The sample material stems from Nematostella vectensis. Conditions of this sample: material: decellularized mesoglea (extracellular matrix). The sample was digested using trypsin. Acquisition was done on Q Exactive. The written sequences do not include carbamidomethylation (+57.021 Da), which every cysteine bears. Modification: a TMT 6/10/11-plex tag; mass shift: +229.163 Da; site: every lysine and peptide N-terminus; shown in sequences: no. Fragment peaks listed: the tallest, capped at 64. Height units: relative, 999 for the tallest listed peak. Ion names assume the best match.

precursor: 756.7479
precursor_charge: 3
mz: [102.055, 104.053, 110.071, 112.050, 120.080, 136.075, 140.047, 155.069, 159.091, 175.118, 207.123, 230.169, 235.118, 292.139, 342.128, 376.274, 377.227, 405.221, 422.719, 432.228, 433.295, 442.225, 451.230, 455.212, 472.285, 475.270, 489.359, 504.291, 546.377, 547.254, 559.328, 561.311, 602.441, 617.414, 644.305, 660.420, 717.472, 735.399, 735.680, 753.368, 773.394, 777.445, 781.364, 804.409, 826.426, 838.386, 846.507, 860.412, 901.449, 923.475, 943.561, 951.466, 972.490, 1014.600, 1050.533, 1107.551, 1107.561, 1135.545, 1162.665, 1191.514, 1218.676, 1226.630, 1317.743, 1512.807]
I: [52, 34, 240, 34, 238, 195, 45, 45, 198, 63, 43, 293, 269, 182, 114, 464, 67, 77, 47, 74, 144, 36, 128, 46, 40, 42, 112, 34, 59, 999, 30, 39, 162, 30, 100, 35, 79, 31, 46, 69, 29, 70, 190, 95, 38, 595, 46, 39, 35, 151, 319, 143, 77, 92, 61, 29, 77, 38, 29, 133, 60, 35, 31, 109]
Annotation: imm E (102.055) | imm H (110.071) | imm F (120.080) | int. PH-CO (207.123) | intact tag (230.169) | int. PH (235.118) | int. PHG (292.139) | int. PED (342.128) | y1 (376.274) | int. PHGI (405.221) | b2 (432.228) | int. PEDL (455.212) | y6 2+ (472.285) | y2 (489.359) | int. PHGIV (504.291) | b3 (547.254) | int. PHGIVG (561.311) | y3 (602.441) | b4 (644.305) | y4 (717.472) | a5 (753.368) | b5 (781.364) | b6 (838.386) | y5 (846.507) | a7 (923.475) | y6 (943.561) | b7 (951.466) | y7 (1014.600) | b8 (1050.533) | b9 (1107.561) | y9 (1218.676) | y10 (1317.743)
Hits:
1. SDDPHGIVGFAPEDLIK | 0.99
Chemical formula: C97[13C]8H164N22[15N]2O31
Theoretical neutral mass: 2267.2203 Da
Matched intensity: 73%
From protein: Uncharacterized protein (NEMVEDRAFT_v1g242264, A7S1V5)
Position in protein: 233-249
Order taken from the database: S1-D2